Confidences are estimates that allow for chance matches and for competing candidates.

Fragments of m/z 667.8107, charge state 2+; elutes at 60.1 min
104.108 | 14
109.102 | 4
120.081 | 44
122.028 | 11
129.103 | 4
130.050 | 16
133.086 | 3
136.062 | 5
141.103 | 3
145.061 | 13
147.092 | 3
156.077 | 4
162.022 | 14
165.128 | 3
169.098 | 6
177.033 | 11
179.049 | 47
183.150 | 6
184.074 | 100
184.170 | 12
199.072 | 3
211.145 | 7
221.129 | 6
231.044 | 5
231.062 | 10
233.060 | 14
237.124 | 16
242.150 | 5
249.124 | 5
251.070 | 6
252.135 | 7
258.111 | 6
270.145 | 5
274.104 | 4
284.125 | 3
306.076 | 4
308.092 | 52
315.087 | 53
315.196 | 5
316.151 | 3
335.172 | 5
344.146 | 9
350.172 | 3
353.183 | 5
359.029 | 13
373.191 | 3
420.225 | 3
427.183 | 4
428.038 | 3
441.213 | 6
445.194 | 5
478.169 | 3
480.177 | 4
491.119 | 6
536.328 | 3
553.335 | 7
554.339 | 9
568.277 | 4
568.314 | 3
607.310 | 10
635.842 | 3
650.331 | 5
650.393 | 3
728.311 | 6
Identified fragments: 120.081 immonium F, 231.062 b2, 237.124 y2, 316.151 a3, 344.146 b3, 427.183 b4-H2O, 445.194 b4, 607.310 y6, 728.311 b7
Best candidate: DDLTDPAPATTFA
Confidence: 0.90
PTMs: none
Molecular formula: C58H87N13O23
Precursor error: +2.3 ppm
Explained intensity: 16%
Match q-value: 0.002
From protein: ATP synthase F(1) complex catalytic subunit beta, mitochondrial (Atp5f1b, P56480)
Measured neutral mass: 1333.607 Da
Order not fixed by the main ion series: D5-A7, P8-T11, F12-A13

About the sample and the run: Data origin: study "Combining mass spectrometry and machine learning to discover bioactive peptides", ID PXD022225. Derived from Mus musculus. Experimental condition: material: liver; strain: C57BL/KS; genotype: Lepr db/+; health: lean control; time: age 15 weeks. The experiment did not involve protease digestion of the sample. The data were collected using HCD fragmentation.